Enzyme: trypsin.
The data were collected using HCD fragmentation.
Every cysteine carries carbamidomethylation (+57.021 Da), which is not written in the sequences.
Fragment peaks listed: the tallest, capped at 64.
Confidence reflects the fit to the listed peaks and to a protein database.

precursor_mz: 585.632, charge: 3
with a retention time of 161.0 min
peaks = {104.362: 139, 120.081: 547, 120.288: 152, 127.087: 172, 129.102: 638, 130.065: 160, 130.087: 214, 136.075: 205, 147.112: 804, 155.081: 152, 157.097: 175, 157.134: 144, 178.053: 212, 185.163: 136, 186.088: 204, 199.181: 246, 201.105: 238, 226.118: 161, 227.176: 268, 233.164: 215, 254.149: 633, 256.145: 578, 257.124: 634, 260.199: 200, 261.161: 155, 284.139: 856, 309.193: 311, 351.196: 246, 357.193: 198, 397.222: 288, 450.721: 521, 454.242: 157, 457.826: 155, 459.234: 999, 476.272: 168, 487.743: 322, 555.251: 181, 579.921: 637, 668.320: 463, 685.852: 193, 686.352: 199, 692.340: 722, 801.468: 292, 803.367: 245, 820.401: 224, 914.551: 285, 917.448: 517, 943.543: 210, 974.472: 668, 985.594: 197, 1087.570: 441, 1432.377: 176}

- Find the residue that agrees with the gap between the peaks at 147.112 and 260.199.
  Gap: 113.087 | Match: leucine or isoleucine (L/I) | Residue mass: 113.084

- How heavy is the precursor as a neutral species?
  That works out to 1753.874 Da: (m/z − 1.00728) × 3.

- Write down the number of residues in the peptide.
  Its length is 16 residues.

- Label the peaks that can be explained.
  459.234: y_8++; 284.139: internal PW; 147.112: y_1+; 692.340: y_6+; 974.472: y_9+; 129.102: a_2+; 254.149: b_3+; 256.145: internal PW-CO; 450.721: y_8-NH3++; 917.448: y_8+; 668.320: b_6+; 1087.570: y_10+; 487.743: y_9++; 397.222: internal PWL; 803.367: y_7-NH3+; 820.401: y_7+; 130.087: y_1-NH3+; 260.199: y_2+; 686.352: y_12++ isotope; 357.193: internal WLG; 685.852: y_12++; 157.097: b_2+; 127.087: internal GP-CO; 476.272: y_4+; 226.118: internal PQ; 454.242: internal PWLG; 155.081: internal GP

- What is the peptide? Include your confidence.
  VGPMPWLGPQTDESIK
Est. probability: 0.99

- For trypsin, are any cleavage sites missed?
  No, none.